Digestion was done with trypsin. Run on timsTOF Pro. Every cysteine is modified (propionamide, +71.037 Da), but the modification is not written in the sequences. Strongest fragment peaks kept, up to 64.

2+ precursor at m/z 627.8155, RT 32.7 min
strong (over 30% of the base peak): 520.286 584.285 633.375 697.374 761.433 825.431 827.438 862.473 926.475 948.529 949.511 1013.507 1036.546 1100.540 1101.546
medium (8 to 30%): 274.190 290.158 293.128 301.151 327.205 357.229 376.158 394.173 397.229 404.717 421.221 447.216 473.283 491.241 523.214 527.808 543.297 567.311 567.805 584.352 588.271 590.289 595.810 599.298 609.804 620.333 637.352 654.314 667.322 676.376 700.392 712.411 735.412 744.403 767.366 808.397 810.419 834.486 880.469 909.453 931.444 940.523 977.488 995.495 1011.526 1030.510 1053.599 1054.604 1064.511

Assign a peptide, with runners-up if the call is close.
GPSSTQLYM(+15.99)VR
Reliability: 0.99

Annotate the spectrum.
mz,ion
274.19,y2
421.22,y3
520.29,y4-CH4SO
584.29,y4
590.29,y10-H2O 2+
595.81,parent-CH4SO 2+
599.30,y10 2+
633.38,y5-CH4SO
654.31,b7-NH3
697.37,y5
761.43,y6-CH4SO
808.40,y6-NH3
825.43,y6
862.47,y7-CH4SO
909.45,y7-NH3
926.48,y7
949.51,y8-CH4SO
995.50,y8-H2O
1013.51,y8
1036.55,y9-CH4SO
1100.54,y9
1101.55,y9 isotope

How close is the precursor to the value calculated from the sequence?
Taking 627.8110 as the calculated m/z, the error equals +7.2 ppm.

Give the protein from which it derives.
Cytoplasmic FMR1-interacting protein 1 (CYFIP1, Q7L576), residues 553 to 563.